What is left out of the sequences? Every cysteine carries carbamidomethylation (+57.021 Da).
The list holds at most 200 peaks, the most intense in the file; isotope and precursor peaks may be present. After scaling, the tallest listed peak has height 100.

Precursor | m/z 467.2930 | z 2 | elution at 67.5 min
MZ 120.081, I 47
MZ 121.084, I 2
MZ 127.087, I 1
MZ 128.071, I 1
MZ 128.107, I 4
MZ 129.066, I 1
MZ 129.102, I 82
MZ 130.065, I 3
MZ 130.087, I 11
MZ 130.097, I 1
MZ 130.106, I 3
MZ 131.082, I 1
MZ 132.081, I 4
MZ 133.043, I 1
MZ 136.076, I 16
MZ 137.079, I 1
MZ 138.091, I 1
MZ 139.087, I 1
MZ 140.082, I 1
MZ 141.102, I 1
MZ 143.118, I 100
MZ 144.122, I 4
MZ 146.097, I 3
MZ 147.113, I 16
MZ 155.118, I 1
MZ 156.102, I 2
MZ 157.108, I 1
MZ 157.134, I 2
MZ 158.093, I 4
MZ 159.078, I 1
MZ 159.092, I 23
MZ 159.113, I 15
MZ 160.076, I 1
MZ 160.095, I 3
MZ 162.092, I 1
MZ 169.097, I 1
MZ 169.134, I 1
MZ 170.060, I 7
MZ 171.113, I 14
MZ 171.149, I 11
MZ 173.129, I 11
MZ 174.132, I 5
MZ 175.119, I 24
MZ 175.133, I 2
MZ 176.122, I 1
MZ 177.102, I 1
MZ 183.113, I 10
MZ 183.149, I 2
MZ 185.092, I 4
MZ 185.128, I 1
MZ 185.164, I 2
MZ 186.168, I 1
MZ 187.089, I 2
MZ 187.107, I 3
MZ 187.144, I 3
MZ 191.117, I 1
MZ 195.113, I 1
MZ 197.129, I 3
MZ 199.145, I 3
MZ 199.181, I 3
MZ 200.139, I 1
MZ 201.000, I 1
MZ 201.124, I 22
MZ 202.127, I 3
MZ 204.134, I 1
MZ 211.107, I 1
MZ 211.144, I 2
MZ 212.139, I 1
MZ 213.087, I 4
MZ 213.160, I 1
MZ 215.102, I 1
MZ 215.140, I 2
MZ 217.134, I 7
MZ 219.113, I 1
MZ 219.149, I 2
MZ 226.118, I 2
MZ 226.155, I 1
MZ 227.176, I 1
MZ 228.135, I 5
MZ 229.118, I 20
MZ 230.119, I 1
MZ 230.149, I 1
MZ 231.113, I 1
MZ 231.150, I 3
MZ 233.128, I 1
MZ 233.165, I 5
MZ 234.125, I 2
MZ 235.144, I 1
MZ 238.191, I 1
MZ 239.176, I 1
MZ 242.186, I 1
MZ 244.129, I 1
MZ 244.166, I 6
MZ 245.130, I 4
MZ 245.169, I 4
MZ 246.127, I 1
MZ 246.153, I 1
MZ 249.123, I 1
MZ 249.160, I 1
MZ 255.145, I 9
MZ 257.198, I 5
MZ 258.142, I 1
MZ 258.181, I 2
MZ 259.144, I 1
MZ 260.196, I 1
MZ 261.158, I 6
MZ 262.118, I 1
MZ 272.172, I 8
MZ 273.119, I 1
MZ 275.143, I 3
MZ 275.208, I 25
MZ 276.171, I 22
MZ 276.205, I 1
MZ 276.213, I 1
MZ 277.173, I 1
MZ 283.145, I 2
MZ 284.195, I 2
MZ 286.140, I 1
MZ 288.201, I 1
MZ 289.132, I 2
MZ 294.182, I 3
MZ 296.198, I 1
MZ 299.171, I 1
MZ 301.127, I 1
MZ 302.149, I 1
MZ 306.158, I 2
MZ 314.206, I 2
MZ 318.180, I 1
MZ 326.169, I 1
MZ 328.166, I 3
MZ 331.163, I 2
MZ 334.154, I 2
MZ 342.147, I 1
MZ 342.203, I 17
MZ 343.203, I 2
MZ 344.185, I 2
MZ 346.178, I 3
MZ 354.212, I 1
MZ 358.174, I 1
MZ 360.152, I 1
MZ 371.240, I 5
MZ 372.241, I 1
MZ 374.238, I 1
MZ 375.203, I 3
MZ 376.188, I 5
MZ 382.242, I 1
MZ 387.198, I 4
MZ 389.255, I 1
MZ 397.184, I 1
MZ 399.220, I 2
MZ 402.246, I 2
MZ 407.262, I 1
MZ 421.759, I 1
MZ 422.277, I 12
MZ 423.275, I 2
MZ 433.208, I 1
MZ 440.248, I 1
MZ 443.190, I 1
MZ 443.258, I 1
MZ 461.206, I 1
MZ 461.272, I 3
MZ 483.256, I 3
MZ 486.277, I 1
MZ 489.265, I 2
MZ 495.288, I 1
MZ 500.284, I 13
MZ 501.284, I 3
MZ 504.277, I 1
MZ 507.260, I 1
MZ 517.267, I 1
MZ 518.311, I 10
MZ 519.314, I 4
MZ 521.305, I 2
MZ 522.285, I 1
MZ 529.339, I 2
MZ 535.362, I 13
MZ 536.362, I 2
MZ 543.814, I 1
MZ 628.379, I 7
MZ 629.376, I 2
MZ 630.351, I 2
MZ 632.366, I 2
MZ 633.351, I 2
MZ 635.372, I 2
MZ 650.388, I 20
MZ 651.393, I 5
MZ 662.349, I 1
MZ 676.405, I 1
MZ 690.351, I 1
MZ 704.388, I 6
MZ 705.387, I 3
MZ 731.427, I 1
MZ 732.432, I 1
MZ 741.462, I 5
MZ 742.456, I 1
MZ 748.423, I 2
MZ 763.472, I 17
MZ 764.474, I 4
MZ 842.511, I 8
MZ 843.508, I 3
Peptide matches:
- GIIDLFKK	secure
Elemental formula: C45H76N10O11 | Calculated monoisotopic mass: 932.5695 Da | Precursor error: +2.1 ppm | Bonds covered: 6 of 7 | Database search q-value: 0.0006 | Taxon: Treponema denticola | Measured neutral mass: 932.571 Da
Assigned peaks: 120.081 immonium F | 121.084 immonium F 13C | 129.102 y1-H2O+ | 130.087 y1-NH3+ | 143.118 a2+ | 144.122 a2+ 13C | 147.113 y1+ | 171.113 b2+ | 257.198 y2-H2O+ | 258.181 y2-NH3+ | 275.208 y2+ | 276.213 y2+ 13C | 284.195 b3+ | 342.203 int(IID) | 343.203 int(IID) 13C | 376.188 int(DLF) | 382.242 y6++ | 389.255 int(LFK) | 399.220 b4+ | 422.277 y3+ | 535.362 y4+ | 536.362 y4+ 13C | 650.388 y5+ | 651.393 y5+ 13C | 763.472 y6+ | 764.474 y6+ 13C

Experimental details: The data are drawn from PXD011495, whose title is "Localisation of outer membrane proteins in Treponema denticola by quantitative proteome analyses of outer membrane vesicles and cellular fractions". Sample species: Treponema denticola ATCC 35405. The sample: strain: ATCC 35405. The digest was prepared with trypsin. The instrument in this experiment was Q Exactive; ions were fragmented by HCD.